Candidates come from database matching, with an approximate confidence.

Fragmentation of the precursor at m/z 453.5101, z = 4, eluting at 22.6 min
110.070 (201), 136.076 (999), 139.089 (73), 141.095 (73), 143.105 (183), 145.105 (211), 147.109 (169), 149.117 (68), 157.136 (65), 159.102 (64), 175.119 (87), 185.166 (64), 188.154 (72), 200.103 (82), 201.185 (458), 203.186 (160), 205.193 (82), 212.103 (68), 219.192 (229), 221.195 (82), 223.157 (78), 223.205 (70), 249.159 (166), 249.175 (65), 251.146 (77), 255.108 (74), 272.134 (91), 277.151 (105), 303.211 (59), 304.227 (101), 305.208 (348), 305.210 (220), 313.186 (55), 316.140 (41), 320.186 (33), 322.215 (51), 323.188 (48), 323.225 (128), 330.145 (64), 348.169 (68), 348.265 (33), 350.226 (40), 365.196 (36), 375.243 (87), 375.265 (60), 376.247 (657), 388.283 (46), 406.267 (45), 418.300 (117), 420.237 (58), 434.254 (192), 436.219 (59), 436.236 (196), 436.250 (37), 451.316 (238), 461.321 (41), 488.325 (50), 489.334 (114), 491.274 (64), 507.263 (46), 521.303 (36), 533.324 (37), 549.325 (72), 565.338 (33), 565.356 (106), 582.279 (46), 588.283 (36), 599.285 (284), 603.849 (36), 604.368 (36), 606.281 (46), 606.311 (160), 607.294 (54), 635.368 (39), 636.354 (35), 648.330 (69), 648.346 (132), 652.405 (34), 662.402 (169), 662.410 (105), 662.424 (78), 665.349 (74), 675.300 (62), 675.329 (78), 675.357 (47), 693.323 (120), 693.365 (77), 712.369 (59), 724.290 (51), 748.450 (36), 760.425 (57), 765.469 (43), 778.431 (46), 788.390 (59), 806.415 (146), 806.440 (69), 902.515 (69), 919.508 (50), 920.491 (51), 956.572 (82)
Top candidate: (itraq8)-EGDSLLVMPNK(itraq8) (fairly high)
PTMs: an iTRAQ 8-plex tag on the N-terminus and an iTRAQ 8-plex tag on K11; Formula: C65[13C]14H135N19[15N]2O24S; Calculated mass: 1810.0120 Da; Precursor error: -0.4 ppm; Matched intensity: 16%; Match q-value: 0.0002; Observed mass: 1810.011 Da; Residues the ladder does not order: V7-M8
Assignments: 305.210 [intact tag]; 323.188 [y3-17^2+]; 406.267 [a1]; 434.254 [b1]; 451.316 [y1]; 491.274 [b2]; 565.356 [y2]; 588.283 [b3-18]; 606.311 [b3]; 662.410 [y3]; 675.329 [b4-18]; 693.323 [b4]; 778.431 [a5]; 788.390 [b5-18]; 806.415 [b5]; 919.508 [b6]

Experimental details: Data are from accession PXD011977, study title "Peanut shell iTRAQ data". Taxon: Arachis hypogaea. Sample details: run type: fraction series; material: shell; extract: high-pH reversed-phase peptide fraction; itraq channels: mixed treatment conditions. For digestion, trypsin was used. Instrument: TripleTOF 5600.